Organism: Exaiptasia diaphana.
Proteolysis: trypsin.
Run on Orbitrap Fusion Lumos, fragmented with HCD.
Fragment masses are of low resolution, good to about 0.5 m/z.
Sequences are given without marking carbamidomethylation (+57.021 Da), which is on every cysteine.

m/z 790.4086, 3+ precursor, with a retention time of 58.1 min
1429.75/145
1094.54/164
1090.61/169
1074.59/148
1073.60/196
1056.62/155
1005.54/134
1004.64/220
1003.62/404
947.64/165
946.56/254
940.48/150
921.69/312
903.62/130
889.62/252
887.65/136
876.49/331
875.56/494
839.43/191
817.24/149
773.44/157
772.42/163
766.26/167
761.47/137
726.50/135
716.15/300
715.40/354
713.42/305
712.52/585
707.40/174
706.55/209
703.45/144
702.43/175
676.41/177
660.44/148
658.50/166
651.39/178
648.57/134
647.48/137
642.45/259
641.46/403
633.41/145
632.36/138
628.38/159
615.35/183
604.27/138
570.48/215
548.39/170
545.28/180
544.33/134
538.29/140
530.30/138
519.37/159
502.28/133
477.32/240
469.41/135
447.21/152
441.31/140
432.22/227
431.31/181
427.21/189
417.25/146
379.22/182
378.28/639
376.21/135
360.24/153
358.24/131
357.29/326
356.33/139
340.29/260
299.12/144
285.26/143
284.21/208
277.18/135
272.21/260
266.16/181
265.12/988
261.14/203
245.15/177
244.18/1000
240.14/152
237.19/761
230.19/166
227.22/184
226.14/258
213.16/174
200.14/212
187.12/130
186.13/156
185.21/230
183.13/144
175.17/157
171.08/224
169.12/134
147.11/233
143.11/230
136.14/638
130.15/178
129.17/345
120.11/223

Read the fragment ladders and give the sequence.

In neutral form, the 3+ precursor at m/z 790.4086 has a mass of 2368.204 Da.

y ions: C-terminus first, starting mass water plus a proton (19.018):
y1 147.11: +128.09 = K/Q
y2 244.18: +97.07 = P
y3 357.29: +113.11 = L/I
y5 570.48: +213.19 = a gap that may be G + R, or N + V (this step gives no order)
y6 641.46: +70.98 = A
y7 712.52: +71.06 = A
y8 875.56: +163.04 = Y
y9 946.56: +71.00 = A
y10 1003.62: +57.06 = G
y 1429.75: +426.13 = residues not identified by this step
Delta (MH+ - last y): 939.46 = residues not identified by this step

b-ion series, N-terminus onward, starting at 1.007 (a proton):
b2 265.12: +264.11 = a gap that may be T + Y (this step gives no order)
b3 378.28: +113.16 = L/I
b4 477.32: +99.04 = V
b5 548.39: +71.07 = A
b6 676.41: +128.02 = K/Q
b7 839.43: +163.02 = Y
b8 940.48: +101.05 = T

That gives [264.11 Da]LVA(K/Q)YT[426.13 Da]GAYAA[213.19 Da]LP(K/Q); these steps do not settle the rest. Leu and Ile weigh the same, so both are written L.

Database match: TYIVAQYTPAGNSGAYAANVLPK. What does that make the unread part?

The gap of 264.11 is TY, calculated 264.111.
The gap of 426.13 is PAGNS, calculated 426.186.
The gap of 213.19 is NV, calculated 213.111.
Calculated mass 2368.206 Da; observed 2368.204 Da.

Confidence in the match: almost certain
Ions assigned: y1-H2O = 129.17, imm. Y = 136.14, y1 = 147.11, a2 = 237.19, y2 = 244.18, b2 = 265.12, y3-NH3 = 340.29, y3 = 357.29, b3-H2O = 360.24, b3 = 378.28, b3+i = 379.22, b4 = 477.32, y10²⁺ = 502.28, b5-H2O = 530.30, b5 = 548.39, y5 = 570.48, y6 = 641.46, b6 = 676.41, y7 = 712.52, y7+i = 713.42, y15²⁺ = 715.40, y16²⁺ = 766.26, b7 = 839.43, y8 = 875.56, y8+i = 876.49, b8 = 940.48, y9 = 946.56, y9+i = 947.64, y10 = 1003.62, y10+i = 1004.64, y11 or b10-H2O = 1090.61, y15 = 1429.75